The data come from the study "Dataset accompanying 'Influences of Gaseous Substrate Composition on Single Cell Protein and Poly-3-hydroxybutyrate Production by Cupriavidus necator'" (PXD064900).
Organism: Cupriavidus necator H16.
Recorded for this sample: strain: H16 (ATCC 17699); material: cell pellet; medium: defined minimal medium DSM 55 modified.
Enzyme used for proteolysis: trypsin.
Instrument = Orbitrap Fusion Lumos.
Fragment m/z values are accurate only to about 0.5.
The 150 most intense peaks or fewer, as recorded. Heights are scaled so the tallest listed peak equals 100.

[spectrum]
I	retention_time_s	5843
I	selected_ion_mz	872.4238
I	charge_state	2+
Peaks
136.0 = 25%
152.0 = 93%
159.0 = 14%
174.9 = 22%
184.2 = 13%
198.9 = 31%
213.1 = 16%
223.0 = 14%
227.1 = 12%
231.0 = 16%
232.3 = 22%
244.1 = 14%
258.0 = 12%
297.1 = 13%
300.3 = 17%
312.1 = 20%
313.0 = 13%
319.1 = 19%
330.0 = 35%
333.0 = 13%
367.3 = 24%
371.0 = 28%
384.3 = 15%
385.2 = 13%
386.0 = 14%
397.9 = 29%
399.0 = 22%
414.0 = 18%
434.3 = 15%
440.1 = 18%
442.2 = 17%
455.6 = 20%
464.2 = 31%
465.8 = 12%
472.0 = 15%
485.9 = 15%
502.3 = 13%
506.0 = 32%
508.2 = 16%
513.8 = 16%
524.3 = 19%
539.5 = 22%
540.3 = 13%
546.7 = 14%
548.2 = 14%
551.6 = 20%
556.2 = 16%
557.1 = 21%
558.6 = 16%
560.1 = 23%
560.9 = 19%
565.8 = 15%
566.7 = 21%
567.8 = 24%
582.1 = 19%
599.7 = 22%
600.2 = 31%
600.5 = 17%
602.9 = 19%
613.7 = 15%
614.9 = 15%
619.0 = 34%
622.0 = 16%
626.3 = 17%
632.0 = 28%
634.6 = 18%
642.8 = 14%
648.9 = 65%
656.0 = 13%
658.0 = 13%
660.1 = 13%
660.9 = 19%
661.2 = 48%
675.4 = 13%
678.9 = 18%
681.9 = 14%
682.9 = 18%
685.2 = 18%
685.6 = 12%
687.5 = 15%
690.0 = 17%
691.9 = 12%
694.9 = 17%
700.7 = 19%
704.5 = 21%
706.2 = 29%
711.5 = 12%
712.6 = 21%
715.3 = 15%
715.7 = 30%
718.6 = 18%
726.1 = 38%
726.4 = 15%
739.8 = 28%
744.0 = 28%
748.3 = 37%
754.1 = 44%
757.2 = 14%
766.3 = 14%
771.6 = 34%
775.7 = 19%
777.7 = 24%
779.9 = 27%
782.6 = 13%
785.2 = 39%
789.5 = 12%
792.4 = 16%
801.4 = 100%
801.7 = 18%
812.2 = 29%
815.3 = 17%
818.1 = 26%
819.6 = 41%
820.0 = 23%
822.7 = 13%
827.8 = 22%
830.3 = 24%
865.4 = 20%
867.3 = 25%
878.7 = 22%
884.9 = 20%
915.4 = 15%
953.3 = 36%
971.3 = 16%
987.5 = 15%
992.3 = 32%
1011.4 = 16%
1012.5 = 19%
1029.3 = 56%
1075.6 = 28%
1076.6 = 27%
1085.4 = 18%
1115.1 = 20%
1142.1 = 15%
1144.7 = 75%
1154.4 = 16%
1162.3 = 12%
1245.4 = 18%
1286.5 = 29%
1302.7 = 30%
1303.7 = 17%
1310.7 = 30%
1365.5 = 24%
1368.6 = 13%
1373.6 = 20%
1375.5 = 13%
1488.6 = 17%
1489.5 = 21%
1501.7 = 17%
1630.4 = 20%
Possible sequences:
1. AALDAGTDDLPADITER (99%)
Molecular formula: C72H118N20O30
Monoisotopic mass: 1742.8323 Da
Precursor error: +0.4 ppm
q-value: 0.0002
Protein's organism: Cupriavidus necator
Observed mass: 1742.833 Da
Ion assignments:
b_5	442.2
b_7	600.2
y_6	704.5
b_8	715.3
y_7	801.4
b_9	830.3
y_9	1029.3
y_10	1144.7
y_12	1302.7
y_12+i	1303.7
y_13	1373.6
y_14	1488.6